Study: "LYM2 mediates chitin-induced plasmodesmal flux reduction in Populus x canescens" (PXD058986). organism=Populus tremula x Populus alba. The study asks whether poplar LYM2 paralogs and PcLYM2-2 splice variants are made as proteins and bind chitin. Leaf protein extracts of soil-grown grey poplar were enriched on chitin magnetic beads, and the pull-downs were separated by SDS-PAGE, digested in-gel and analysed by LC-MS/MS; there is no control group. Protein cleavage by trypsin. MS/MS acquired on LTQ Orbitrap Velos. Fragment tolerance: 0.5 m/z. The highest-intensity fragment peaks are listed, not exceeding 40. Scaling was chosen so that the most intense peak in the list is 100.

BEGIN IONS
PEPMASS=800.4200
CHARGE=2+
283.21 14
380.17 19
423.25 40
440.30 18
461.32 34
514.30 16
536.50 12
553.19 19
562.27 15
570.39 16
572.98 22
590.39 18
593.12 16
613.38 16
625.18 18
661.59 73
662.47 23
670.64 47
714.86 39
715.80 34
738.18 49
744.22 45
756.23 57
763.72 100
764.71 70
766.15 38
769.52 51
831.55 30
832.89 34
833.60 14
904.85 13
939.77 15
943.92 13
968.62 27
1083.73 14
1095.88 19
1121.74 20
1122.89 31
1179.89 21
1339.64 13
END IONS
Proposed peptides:
1. IFC(cam)GPGHGISIGSLGK (very strong)
Monoisotopic mass: 1598.8239 Da
Mass error: +1.0 ppm
Cleavages seen: 8 of 15
Residues whose order the peaks leave open: P5-G6, G8-I9, S10-I11, G12-K16
Fragment assignments: y5 (461.32); y12-H2O(2+) (553.19); y12(2+) (562.27); b11(2+) (570.39); y13(2+) (590.39); y7 (661.59); y7 isotope (662.47); y14(2+) (670.64); y15(2+) (744.22); b7 (769.52); y9 (831.55); b9 (939.77); y10 (968.62); b11-H2O (1121.74); y12 (1122.89); y13 (1179.89); y14 (1339.64)